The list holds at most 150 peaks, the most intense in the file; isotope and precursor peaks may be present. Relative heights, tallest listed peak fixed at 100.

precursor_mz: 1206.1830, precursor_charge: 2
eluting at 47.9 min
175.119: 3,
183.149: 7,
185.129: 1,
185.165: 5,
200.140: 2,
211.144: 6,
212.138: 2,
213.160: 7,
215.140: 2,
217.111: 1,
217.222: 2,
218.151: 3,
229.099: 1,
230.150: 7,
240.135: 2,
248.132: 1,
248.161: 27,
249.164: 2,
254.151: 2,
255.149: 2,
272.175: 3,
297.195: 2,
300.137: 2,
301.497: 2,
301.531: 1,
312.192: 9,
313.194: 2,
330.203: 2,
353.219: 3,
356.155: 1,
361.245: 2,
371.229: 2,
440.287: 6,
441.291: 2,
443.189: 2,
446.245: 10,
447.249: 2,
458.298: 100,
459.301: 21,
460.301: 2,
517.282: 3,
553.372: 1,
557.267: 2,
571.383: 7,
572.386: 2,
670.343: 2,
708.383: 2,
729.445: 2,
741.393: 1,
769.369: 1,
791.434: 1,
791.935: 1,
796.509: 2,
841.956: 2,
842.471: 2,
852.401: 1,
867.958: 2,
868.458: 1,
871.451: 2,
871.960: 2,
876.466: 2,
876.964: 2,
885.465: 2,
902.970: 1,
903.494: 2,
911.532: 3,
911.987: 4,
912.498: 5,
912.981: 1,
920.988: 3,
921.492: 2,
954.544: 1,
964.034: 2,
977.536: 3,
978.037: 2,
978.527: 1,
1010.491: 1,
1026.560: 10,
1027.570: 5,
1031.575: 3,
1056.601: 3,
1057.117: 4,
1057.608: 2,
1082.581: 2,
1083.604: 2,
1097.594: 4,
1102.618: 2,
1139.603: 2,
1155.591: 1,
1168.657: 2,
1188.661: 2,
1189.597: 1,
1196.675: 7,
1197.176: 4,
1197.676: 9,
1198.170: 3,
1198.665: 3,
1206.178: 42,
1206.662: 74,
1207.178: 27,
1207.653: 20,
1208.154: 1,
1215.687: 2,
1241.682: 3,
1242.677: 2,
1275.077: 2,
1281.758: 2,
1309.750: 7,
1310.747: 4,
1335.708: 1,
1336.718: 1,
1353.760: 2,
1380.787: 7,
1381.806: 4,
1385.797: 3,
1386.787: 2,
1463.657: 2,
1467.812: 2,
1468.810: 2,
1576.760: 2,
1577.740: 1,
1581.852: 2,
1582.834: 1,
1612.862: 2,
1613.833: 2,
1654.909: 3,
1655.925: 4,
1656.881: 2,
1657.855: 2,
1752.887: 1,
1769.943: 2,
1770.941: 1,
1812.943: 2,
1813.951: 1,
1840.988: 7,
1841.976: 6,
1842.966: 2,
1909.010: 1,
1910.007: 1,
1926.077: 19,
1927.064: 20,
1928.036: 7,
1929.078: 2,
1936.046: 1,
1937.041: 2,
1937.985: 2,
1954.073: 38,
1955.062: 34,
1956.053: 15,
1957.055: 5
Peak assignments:
| m/z | ion |
|---|---|
| 183.149 | int. IP-CO |
| 185.129 | b2 |
| 185.165 | int. LV-CO |
| 211.144 | int. IP |
| 213.160 | int. LV |
| 215.140 | int. IT |
| 230.150 | y2-H2O |
| 248.161 | y2 |
| 249.164 | y2 13C |
| 312.192 | int. PIT |
| 313.194 | int. PIT 13C |
| 361.245 | y3 |
| 371.229 | int. VLAS |
| 440.287 | y4-H2O |
| 441.291 | y4-H2O 13C |
| 458.298 | y4 |
| 459.301 | y4 13C |
| 460.301 | y4 13C2 |
| 553.372 | y5-H2O |
| 571.383 | y5 |
| 572.386 | y5 13C |
| 729.445 | y7 |
| 791.434 | b15^2 |
| 791.935 | b15^2 13C |
| 796.509 | b7 |
| 841.956 | b16^2 |
| 876.466 | b17-H2O^2 |
| 876.964 | b17-H2O^2 13C |
| 885.465 | b17^2 |
| 911.532 | b8 |
| 911.987 | b18-H2O^2 |
| 920.988 | b18^2 |
| 921.492 | b18^2 13C |
| 977.536 | b19^2 |
| 978.037 | b19^2 13C |
| 1026.560 | b9 |
| 1027.570 | b9 13C |
| 1031.575 | y10 |
| 1056.601 | y20^2 |
| 1082.581 | b21^2 |
| 1097.594 | b10 |
| 1102.618 | y11 |
| 1196.675 | b11 |
| 1197.676 | precursor-NH3^2 |
| 1198.170 | precursor-NH3^2 13C |
| 1198.665 | precursor-NH3^2 13C2 |
| 1206.178 | precursor^2 |
| 1215.687 | y12 |
| 1281.758 | a12 |
| 1309.750 | b12 |
| 1310.747 | b12 13C |
| 1380.787 | b13 |
| 1385.797 | y14 |
| 1467.812 | b14 |
| 1468.810 | b14 13C |
| 1581.852 | b15 |
| 1752.887 | b17-NH3 |
| 1769.943 | b17 |
| 1770.941 | b17 13C |
| 1840.988 | b18 |
| 1841.976 | b18 13C |
| 1842.966 | b18 13C2 |
| 1926.077 | a19 |
| 1927.064 | a19 13C |
| 1936.046 | b19-H2O |
| 1937.041 | b19-NH3 |
| 1954.073 | b19 |
| 1955.062 | b19 13C |
| 1956.053 | b19 13C2 |
| 1957.055 | b19 13C3 |
Hits: {"ALDKLVRDDAVLASNTSAIPITK": 0.99}
Modified residues: none
Formula: C105H183N29O35
Share of listed intensity explained: 65%
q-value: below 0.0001
Protein's organism: Streptomyces peucetius

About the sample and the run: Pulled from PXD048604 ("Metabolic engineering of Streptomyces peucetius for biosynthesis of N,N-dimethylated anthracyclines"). Organism of origin: Streptomyces peucetius subsp. caesius. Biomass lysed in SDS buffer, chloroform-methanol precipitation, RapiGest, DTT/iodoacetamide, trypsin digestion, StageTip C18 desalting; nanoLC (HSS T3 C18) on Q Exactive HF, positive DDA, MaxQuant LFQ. Digest: trypsin. Which instrument and fragmentation? Q Exactive HF and HCD.